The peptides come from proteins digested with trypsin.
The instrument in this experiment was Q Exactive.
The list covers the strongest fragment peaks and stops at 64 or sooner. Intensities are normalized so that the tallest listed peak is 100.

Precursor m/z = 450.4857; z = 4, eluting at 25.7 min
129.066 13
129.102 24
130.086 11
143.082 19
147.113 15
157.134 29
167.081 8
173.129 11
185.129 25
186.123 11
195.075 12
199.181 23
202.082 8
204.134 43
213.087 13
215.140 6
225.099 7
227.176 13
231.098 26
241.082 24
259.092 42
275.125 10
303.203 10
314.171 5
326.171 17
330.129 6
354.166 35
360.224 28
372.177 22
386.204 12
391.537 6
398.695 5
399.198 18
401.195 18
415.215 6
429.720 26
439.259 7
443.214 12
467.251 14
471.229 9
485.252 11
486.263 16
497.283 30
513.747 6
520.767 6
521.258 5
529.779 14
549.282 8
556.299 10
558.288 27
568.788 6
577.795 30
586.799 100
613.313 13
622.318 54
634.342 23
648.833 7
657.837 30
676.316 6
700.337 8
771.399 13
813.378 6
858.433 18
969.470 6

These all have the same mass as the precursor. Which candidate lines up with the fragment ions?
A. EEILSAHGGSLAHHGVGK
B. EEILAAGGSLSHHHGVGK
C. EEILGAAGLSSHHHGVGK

B, peptide EEILAAGGSLSHHHGVGK. Matched fragment ions of the b and y series: 11 for A, 21 for B and 17 for C.

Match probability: 99%
What each peak is: y1 147.113, y2 204.134, y3 303.203, y4 360.224, y5 497.283, y6 634.342, y7 771.399, y7++ 386.204, y8 858.433, y8++ 429.720, y9++ 486.263, y10++ 529.779, y11++ 558.288, y12++ 586.799, y12+++ 391.537, y13++ 622.318, y13+++ 415.215, y14++ 657.837, b2 259.092, b3 372.177, b5 556.299, y1-H2O 129.102, y1-NH3 130.086, y2-H2O 186.123, y10-H2O++ 520.767, y11-H2O++ 549.282, y12-H2O++ 577.795, y13-H2O++ 613.313, y14-H2O++ 648.833, b2-H2O 241.082, b3-H2O 354.166, b4-H2O 467.251, a2 231.098, internal AG 129.066, internal AA 143.082, internal LA-CO 157.134, internal LA 185.129, internal IL-CO 199.181, internal GGS 202.082, internal SH 225.099, internal IL 227.176, internal HH 275.125